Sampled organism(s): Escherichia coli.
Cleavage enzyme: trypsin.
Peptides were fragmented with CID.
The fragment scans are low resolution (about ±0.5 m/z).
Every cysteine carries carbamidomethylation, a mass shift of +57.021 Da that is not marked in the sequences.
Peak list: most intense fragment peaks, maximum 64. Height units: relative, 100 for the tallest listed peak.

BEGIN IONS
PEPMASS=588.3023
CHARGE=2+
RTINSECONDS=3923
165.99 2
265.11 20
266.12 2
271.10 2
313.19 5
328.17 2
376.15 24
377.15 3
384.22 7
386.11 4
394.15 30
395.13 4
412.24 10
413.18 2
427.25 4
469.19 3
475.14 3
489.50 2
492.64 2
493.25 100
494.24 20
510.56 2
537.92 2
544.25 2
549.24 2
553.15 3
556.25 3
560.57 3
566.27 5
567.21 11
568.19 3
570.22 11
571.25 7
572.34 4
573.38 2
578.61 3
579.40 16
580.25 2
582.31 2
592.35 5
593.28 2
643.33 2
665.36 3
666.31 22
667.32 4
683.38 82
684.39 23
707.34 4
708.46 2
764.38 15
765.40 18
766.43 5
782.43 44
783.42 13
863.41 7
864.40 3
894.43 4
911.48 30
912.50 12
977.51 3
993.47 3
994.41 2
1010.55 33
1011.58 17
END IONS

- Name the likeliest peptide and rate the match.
  #1 VVNVGDVVEVM[Oxidation] 99%

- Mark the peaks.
  165.99 y(1) +M[Oxidation], 265.11 y(2) +V, 394.15 y(3) +E, 493.25 y(4) +V, 592.35 y(5) +V, 707.34 y(6) +D, 764.38 y(7) +G, 863.41 y(8) +V, 977.51 y(9) +N, 313.19 b(3) +VVN, 412.24 b(4) +V, 469.19 b(5) +G, 683.38 b(7) +DV, 782.43 b(8) +V, 911.48 b(9) +E, 1010.55 b(10) +V, 376.15 y(3)-H2O, 475.14 y(4)-H2O, 566.27 b(6)-H2O, 567.21 b(6)-NH3, 665.36 b(7)-H2O, 666.31 b(7)-NH3, 765.40 b(8)-NH3, 894.43 b(9)-NH3, 993.47 b(10)-NH3, 384.22 a(4), 579.40 prec-H2O++, 413.18 b(4) 13C, 494.24 y(4) 13C, 568.19 b(6)-NH3 13C, 593.28 y(5) 13C, 667.32 b(7)-NH3 13C, 684.39 b(7) 13C, 708.46 y(6) 13C, 766.43 b(8)-NH3 13C, 783.42 b(8) 13C, 864.40 y(8) 13C, 912.50 b(9) 13C, 1011.58 b(10) 13C